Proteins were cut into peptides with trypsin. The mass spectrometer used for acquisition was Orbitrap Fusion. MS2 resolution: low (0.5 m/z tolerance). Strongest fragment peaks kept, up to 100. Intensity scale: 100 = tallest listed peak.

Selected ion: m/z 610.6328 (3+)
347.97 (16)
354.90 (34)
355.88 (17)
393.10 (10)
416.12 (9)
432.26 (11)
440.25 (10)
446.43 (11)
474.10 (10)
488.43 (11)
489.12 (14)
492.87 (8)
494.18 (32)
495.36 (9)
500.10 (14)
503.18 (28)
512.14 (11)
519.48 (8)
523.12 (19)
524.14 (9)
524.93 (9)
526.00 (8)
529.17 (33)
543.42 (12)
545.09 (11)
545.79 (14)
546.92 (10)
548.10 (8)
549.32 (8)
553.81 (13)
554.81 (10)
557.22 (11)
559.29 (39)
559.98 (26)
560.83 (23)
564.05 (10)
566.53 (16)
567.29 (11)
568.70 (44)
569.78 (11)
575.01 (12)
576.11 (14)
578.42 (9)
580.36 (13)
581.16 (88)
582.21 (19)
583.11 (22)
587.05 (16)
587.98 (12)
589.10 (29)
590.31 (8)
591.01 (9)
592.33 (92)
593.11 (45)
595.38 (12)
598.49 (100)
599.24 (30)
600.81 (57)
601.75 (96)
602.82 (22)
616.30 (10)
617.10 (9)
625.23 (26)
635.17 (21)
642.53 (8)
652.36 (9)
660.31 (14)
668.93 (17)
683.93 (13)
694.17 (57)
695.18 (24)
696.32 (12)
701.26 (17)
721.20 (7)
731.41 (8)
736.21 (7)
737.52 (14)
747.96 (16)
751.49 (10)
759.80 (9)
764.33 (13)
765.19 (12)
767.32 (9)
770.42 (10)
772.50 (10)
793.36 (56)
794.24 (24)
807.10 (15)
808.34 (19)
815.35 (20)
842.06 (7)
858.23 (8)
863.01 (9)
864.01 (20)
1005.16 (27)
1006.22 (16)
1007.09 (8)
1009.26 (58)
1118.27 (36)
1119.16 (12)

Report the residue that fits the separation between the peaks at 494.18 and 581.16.
Difference 86.98, in line with serine (S) (residue mass 87.03).

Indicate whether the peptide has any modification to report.
Yes. What should be reported: oxidation on M16.

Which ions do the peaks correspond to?
393.10 = y3; 494.18 = y4; 581.16 = y5; 694.17 = y6; 701.26 = y13^2; 793.36 = y15^2; 529.17 = y15^3; 512.14 = b10^2; 568.70 = b11^2; 625.23 = b12^2; 668.93 = b13^2; 842.06 = y16-18^2; 495.36 = y4 isotope; 582.21 = y5 isotope; 695.18 = y6 isotope

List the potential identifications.
EDPSVHGPGFILSTAM[+15.9949]R - near certain, 98%

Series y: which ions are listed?
y3, y4, y5, y6, y13 and y15.

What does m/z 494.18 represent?
The m/z 494.18 peak is y4, meaning the last 4 residues (TAMR), charge 1+.